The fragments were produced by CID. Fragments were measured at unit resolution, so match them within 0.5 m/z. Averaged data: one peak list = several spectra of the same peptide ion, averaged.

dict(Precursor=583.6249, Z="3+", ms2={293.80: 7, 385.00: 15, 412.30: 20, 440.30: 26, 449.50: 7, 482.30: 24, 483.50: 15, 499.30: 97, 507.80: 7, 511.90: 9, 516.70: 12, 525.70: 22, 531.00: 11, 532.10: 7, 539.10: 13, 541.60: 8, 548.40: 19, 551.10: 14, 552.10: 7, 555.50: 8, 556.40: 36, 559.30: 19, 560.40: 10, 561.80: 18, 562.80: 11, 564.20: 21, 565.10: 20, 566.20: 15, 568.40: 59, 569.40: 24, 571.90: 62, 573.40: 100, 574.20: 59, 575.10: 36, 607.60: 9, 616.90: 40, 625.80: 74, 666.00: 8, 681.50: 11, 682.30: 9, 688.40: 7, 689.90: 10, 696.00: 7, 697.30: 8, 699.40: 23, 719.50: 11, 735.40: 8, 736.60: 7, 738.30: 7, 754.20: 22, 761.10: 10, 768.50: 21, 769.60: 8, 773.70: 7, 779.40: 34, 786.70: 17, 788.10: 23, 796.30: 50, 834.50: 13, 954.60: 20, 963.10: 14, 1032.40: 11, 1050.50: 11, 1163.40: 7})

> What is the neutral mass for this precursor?
Result 1747.853 Da; calc: (m/z − 1.00728) × 3.

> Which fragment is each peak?
573.40 b10-H2O++
499.30 y4
625.80 b11++
616.90 b11-H2O++
482.30 b8++ or y4-NH3
699.40 y6
788.10 b14++
525.70 b9++
834.50 b7
516.70 b9-H2O++
1032.40 b9-H2O
719.50 b6
1050.50 b9
697.30 y12-H2O++
293.80 y5++
1163.40 b10
738.30 b13++

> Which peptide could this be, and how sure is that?
SHISFFDESLSPQVR
Estimated probability: 0.99